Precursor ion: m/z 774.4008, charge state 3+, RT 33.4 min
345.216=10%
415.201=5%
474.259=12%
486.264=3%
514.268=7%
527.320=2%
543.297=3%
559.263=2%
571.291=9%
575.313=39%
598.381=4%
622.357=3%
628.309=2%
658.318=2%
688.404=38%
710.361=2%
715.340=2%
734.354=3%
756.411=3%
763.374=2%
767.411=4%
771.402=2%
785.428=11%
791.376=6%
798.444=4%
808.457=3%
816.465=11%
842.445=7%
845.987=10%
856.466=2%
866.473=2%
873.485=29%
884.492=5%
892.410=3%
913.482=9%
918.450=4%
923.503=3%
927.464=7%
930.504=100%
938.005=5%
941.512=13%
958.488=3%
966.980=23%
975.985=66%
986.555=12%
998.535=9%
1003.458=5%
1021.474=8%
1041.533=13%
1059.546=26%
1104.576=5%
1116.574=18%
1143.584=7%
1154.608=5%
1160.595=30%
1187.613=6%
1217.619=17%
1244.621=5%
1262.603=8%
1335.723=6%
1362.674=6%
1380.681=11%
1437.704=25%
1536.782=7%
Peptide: LIGSPPGYVGYTE(cam)GGQLTEAVR
Certainty: more likely than not
Peak labels:
930.504 → y9
975.985 → y18++
575.313 → y5
688.404 → y6
873.485 → y8
1437.704 → y13
966.980 → y18-H2O++
1116.574 → y10
1217.619 → y11
941.512 → b10
785.428 → b8
1380.681 → y12
816.465 → y7
571.291 → int PPGYVG
913.482 → y9-NH3
1536.782 → y14
514.268 → int PPGYV
927.464 → y17++
1187.613 → b12-H2O
1362.674 → y12-H2O
415.201 → int PPGY
884.492 → b9
1104.576 → b11
767.411 → b8-H2O
798.444 → y7-H2O
918.450 → y17-H2O++
622.357 → b7
923.503 → b10-H2O
856.466 → y8-NH3
866.473 → b9-H2O

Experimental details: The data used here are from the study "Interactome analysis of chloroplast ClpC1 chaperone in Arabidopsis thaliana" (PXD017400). The sample was sourced from Arabidopsis thaliana. Conditions of this sample: material: rosette leaf, StrepTactin affinity eluate. Cleavage enzyme: trypsin. Instrument of acquisition: Q Exactive.